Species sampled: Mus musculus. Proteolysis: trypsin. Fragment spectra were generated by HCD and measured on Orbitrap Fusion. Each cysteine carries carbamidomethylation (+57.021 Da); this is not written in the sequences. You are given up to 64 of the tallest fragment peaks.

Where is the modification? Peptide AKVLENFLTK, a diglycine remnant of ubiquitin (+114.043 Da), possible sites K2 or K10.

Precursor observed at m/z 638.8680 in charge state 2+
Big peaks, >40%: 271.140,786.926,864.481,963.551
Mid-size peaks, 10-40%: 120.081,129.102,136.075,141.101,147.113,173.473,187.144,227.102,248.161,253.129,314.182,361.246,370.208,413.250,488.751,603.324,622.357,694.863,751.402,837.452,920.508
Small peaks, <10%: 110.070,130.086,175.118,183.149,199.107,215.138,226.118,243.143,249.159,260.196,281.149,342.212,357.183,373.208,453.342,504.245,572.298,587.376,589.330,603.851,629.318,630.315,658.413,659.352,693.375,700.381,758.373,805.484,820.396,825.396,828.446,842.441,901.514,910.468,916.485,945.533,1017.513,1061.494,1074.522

K2 bears the modification, and the peptide is AK[GG]VLENFLTK. The ion evidence from y6 at 751.402, y7 at 864.481 and y8 at 963.551 matches a modified K2 and not a modification on K10.

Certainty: 0.99
Identified fragments:
- 120.081: F immonium
- 129.102: y1-H2O
- 130.086: y1-NH3
- 147.113: y1
- 248.161: y2
- 314.182: b2
- 361.246: y3
- 413.250: b3
- 504.245: int(LENF)
- 622.357: y5
- 751.402: y6
- 864.481: y7
- 916.485: b7
- 945.533: y8-H2O
- 963.551: y8